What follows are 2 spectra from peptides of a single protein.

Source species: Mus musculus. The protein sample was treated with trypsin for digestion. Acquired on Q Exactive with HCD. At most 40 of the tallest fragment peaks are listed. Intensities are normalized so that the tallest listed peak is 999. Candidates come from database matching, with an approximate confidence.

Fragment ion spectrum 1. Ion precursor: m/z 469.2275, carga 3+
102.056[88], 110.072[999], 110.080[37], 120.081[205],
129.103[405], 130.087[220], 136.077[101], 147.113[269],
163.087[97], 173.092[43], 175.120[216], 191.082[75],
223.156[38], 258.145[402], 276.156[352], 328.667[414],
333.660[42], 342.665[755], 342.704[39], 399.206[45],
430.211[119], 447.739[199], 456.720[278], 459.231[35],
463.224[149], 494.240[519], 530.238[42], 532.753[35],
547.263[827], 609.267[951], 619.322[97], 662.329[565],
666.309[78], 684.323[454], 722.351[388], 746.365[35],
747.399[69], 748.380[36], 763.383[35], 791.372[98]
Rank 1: RQFDHLDSTMR (0.99)
Ions assigned:
110.072	Imm-H
120.081	Imm-F
175.120	y1
333.660	b5-H2O²⁺
342.665	b5²⁺
399.206	b6²⁺
430.211	y7²⁺
456.720	b7²⁺
463.224	precursor-H2O³⁺
494.240	y4
530.238	b4-NH3
547.263	b4
609.267	y5
666.309	b5-H2O
684.323	b5
722.351	y6

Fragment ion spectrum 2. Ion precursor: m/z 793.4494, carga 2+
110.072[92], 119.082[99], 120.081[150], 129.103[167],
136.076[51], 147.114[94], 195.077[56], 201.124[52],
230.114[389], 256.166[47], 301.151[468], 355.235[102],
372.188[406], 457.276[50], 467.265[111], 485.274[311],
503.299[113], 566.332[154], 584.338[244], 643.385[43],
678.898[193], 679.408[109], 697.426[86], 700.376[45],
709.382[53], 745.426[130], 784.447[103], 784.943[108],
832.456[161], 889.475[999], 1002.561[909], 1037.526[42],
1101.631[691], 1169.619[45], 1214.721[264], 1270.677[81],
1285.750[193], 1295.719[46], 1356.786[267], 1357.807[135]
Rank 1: TQAALVLGSLEARKE (0.99)
Ions assigned:
201.124	int. SL
230.114	b2
256.166	int. AAL
301.151	b3
355.235	int. AALV
372.188	b4
457.276	a5
467.265	b5-H2O
485.274	b5
503.299	y4
566.332	b6-H2O
584.338	b6
643.385	y12²⁺
678.898	y13²⁺
679.408	b7-H2O
697.426	b7
745.426	y6
784.447	precursor-H2O²⁺
784.943	precursor-NH3²⁺
832.456	y7
889.475	y8
1002.561	y9
1101.631	y10
1214.721	y11
1285.750	y12
1356.786	y13

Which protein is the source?
Formimidoyltransferase-cyclodeaminase (Ftcd, Q91XD4).

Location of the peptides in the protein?
RQFDHLDSTMR (382-392), TQAALVLGSLEARKE (527-541).

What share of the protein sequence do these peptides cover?
covered=26; length=541 residues; coverage=5%